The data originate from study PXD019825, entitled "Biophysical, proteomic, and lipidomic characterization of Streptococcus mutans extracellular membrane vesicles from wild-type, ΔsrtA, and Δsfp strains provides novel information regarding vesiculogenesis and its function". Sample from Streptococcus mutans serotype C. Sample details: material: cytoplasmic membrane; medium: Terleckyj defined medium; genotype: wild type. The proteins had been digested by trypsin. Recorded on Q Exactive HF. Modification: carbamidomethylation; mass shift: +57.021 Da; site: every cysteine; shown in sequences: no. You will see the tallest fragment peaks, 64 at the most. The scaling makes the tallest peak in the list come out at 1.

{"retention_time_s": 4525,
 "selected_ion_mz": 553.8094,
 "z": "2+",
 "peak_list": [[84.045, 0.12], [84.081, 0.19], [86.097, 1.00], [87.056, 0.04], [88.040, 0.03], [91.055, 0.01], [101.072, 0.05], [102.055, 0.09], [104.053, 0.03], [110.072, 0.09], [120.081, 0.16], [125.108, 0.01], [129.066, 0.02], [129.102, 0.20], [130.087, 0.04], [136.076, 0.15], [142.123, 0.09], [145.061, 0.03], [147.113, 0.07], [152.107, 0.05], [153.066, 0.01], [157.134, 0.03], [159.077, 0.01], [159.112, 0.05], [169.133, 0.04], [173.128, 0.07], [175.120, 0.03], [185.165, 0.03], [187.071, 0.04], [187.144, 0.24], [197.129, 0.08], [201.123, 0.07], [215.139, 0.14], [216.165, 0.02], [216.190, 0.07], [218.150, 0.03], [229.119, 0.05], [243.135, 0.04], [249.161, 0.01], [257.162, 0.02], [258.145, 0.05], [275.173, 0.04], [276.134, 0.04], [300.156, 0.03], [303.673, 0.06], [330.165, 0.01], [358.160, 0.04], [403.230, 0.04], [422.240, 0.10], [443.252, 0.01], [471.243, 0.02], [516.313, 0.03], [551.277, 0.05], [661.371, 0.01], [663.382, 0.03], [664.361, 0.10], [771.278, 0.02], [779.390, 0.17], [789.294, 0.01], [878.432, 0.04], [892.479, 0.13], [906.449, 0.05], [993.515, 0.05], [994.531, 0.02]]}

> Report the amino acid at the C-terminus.
Lysine, symbol K.

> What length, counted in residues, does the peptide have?
Peptide length = 9 residues.

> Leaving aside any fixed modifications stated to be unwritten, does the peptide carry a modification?
Negative.

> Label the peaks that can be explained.
- 147.113: y(1)
- 275.173: y(2)
- 422.240: y(3)
- 551.277: y(4)
- 664.361: y(5)
- 779.390: y(6)
- 892.479: y(7)
- 993.515: y(8)
- 215.139: b(2)
- 443.252: b(4)
- 129.102: y(1)-H2O
- 130.087: y(1)-NH3
- 257.162: y(2)-H2O
- 258.145: y(2)-NH3
- 197.129: b(2)-H2O
- 187.144: a(2)
- 201.123: int. LD-CO
- 229.119: int. LD
- 243.135: int. LE
- 276.134: int. FQ
- 330.165: int. TLD
- 358.160: int. DLE
- 471.243: int. LDLE
- 84.045: Imm-E-H2O
- 84.081: Imm-K-NH3
- 86.097: Imm-L/I
- 88.040: Imm-D
- 101.072: Imm-Q
- 102.055: Imm-E
- 120.081: Imm-F

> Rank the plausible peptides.
LTLDLEFQK
Certainty: confident
Likely also present: LGEHNIDVLEGNEQFINAAK, charge 4, m/z 553.53; its peaks: y(2) 218.150, b(3) 300.156, y(4) 403.230, y(5) 516.313, y(6) 663.382, b(8) 878.432